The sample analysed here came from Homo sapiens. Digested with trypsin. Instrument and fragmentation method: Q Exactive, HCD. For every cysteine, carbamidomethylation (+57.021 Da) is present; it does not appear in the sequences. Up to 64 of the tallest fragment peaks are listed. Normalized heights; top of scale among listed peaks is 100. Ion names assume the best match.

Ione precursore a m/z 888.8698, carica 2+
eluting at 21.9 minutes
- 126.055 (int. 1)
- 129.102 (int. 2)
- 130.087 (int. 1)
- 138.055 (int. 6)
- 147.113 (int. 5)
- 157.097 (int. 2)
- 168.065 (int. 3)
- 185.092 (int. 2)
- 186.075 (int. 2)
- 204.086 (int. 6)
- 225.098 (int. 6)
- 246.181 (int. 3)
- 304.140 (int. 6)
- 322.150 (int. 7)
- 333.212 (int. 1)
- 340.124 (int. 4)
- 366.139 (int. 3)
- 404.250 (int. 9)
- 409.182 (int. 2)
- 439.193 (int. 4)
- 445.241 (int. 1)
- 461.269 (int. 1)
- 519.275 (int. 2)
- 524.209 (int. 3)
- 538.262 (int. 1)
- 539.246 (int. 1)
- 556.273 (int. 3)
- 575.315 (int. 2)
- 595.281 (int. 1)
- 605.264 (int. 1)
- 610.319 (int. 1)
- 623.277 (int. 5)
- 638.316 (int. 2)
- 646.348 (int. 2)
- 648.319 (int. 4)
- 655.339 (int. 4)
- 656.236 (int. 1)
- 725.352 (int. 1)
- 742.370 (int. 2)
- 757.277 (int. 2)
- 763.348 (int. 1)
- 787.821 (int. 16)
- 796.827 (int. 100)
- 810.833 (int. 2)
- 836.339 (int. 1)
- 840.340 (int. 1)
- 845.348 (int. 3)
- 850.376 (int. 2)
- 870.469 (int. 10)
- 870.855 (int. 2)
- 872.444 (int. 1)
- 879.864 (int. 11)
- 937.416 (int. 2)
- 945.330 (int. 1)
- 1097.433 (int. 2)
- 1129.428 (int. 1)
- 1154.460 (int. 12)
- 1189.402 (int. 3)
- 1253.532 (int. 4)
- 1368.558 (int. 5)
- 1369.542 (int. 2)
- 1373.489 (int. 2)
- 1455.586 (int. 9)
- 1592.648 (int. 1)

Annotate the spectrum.
ion	m/z
y1	147.11
y2	246.18
y4	404.25
y5	519.28
y6	648.32
y7	763.35
y8	850.38
y9	937.42
y10	1097.43
y11	1154.46
y12	1253.53
y13	1368.56
y14	1455.59
y15	1592.65
y15++	796.83
y16++	845.35
b2	185.09
b3	322.15
b4	409.18
b5	524.21
b6	623.28
b11	1129.43
b13	1373.49
y1-H2O	129.10
y1-NH3	130.09
y15-H2O++	787.82
b3-H2O	304.14
b6-H2O	605.26
b15-H2O++	757.28
a2	157.10
a6	595.28
precursor-H2O++	879.86
HS internal	225.10
HSD internal	340.12
HSDV internal	439.19

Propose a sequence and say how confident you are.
{"SPHSDVGCSSDEDGTVK": 0.99}

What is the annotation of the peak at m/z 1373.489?
At m/z 1373.489: b13, corresponding to the first 13 residues (SPHSDVGCSSDED), charge 1+.

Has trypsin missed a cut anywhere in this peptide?
Missed cleavages: none.

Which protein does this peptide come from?
Inactive tyrosine-protein kinase transmembrane receptor ROR1 (ROR1, Q01973), residues 568 to 584.

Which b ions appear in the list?
b2, b3, b4, b5, b6, b11 and b13.